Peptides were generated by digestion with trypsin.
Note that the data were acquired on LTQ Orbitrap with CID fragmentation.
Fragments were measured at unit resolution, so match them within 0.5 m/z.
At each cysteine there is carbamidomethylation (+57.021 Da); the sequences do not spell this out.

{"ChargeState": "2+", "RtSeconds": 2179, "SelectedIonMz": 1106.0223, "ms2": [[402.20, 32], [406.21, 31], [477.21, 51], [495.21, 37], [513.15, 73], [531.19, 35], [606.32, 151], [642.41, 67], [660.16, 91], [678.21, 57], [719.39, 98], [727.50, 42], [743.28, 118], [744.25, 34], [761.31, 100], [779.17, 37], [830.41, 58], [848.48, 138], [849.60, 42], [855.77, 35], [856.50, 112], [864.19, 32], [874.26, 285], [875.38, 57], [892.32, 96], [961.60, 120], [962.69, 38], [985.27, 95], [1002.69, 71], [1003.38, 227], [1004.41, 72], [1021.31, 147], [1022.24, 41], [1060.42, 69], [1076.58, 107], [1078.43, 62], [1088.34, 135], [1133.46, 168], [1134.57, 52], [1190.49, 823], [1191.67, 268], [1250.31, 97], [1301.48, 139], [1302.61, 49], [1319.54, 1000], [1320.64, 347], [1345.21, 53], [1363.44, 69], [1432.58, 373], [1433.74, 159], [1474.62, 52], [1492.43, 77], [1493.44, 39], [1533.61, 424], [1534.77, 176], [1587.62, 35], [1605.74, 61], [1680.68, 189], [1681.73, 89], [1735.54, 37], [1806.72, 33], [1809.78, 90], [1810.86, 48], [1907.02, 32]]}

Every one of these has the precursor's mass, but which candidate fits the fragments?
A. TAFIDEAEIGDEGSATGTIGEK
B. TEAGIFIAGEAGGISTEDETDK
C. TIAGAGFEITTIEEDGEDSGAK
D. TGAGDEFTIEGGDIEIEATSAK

The answer is D.

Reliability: 99%
Explained peaks: {"1319.54": "y13", "1190.49": "y12", "1533.61": "y15", "1432.58": "y14", "1320.64": "y13 M+1", "874.26": "b9-H2O", "1191.67": "y12 M+1", "1003.38": "b10-H2O", "1680.68": "y16", "1534.77": "y15 M+1", "1133.46": "y11", "1433.74": "y14 M+1", "606.32": "y6", "1021.31": "b10", "1301.48": "y13-H2O", "848.48": "y8", "961.60": "y9", "1076.58": "y10", "761.31": "b8-H2O", "719.39": "y7", "1250.31": "b13", "892.32": "b9", "660.16": "b7-H2O", "1809.78": "y17", "1681.73": "y16 M+1", "1492.43": "b15", "513.15": "b6-H2O", "1004.41": "b10-H2O M+1", "1060.42": "b11-H2O", "1363.44": "b14", "1078.43": "b11", "1605.74": "b16", "830.41": "y8-H2O", "678.21": "b7", "875.38": "b9-H2O M+1", "1134.57": "y11 M+1", "1474.62": "b15-H2O", "477.21": "y5", "1810.86": "y17 M+1", "849.60": "y8 M+1", "1022.24": "b10 M+1", "1493.44": "b15 M+1", "962.69": "y9 M+1", "779.17": "b8", "1587.62": "b16-H2O", "531.19": "b6", "864.19": "a9", "402.20": "b5", "406.21": "y4"}